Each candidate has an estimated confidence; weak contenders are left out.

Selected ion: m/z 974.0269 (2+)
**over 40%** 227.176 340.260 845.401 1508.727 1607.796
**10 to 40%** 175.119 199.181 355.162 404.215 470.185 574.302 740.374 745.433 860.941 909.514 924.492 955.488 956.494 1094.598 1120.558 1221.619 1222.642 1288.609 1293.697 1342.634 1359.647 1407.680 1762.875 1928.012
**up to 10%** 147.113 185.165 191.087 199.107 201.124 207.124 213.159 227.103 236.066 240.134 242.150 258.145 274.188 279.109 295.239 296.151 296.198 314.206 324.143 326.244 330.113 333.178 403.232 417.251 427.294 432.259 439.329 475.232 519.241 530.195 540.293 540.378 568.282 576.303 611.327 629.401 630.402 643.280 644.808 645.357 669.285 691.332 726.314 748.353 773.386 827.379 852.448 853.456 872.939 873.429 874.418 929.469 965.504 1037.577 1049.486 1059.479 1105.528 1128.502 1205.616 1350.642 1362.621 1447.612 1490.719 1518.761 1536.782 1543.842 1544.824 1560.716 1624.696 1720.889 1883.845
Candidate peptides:
  LLIVTGETFKPGTADAGEK - firm
Modifications: none
Elemental formula: C87H143N21O29
Error: +1.6 ppm
Intensity explained: 50%
Bond coverage: 13 of 18
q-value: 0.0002
Protein's organism: Streptomyces rimosus
Observed mass: 1946.039 Da
Fragment matches: 845.401 y9; 1508.727 y15; 227.176 b2; 1607.796 y16; 340.260 b3; 1407.680 y14; 404.215 y4; 199.181 a2; 1120.558 y11; 955.488 y10-H2O; 1221.619 y12; 860.941 y17 2+; 147.113 y1; 333.178 y3; 1720.889 y17; 439.329 b4; 201.124 int VT; 185.165 int IV-CO; 748.353 y8; 691.332 y7; 314.206 int IVT; 427.294 int LIVT; 540.378 b5; 326.244 int LIV; 1543.842 b15; 519.241 y5; 296.198 int IVT-H2O; 258.145 y2-H2O; 213.159 int IV; 1490.719 y15-H2O

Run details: Species: Streptomyces rimosus subsp. rimosus. Sample details: material: cells. Enzyme: trypsin. Run on Q Exactive HF. The software merged each recognised isotope cluster into one peak at charge 1.